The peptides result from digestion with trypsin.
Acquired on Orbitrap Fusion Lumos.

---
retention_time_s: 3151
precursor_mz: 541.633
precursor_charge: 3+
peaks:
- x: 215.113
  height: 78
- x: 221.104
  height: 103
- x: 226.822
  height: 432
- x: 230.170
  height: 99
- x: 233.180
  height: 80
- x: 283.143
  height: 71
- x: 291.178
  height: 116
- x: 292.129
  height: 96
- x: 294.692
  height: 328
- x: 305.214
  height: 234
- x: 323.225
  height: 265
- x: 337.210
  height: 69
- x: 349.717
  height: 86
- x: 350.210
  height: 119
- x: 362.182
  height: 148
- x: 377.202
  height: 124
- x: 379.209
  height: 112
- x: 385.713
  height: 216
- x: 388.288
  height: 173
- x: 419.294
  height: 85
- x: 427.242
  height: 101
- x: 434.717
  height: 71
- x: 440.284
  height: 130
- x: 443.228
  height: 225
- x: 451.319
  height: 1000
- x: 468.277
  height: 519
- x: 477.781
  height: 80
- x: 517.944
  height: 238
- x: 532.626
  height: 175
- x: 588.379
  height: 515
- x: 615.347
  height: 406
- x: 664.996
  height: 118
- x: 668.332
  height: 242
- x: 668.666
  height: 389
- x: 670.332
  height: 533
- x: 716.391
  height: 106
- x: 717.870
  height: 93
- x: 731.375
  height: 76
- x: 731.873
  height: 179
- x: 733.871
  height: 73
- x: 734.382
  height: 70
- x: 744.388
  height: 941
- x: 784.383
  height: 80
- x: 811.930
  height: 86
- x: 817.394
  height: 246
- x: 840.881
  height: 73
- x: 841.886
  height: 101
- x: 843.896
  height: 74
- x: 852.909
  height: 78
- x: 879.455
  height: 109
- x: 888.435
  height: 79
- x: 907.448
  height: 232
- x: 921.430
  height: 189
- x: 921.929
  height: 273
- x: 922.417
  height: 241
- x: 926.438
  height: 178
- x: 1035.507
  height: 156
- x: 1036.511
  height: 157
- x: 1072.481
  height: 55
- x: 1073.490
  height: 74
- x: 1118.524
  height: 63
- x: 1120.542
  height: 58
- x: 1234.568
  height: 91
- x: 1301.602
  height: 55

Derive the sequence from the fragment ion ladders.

In neutral form, the 3+ precursor at m/z 541.633 has a mass of 1621.877 Da.

We read the b series from the N-terminus, starting from a proton (1.007):
b1 468.277: +467.270 = Y with the terminal +304.21
b2 615.347: +147.070 = F
b3 744.388: +129.041 = E
b4 907.448: +163.060 = Y
b5 1035.507: +128.059 = Q
What is left from the last b ion to MH+ less water: 569.37 = a gap that fits H + K(+304.21) (order open)

Reading, N- to C-terminus: (+304.21)-YFEYQ<569.37> (unresolved stretches are given as masses).

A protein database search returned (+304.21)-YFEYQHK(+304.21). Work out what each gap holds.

HK(+304.21) accounts for the 569.37 gap (calc. 569.361).
Peptide mass: 1621.875 Da (calculated).

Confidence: almost certain, 99%
Peak annotations: y2²⁺ (294.692), tag ion (305.214), y3-NH3²⁺ (350.210), a1 (440.284), y1 (451.319), b1 (468.277), y2 (588.379), b2 (615.347), a3 (716.391), b3 (744.388), a4 (879.455), b4 (907.448), b5 (1035.507), b5 isotope (1036.511)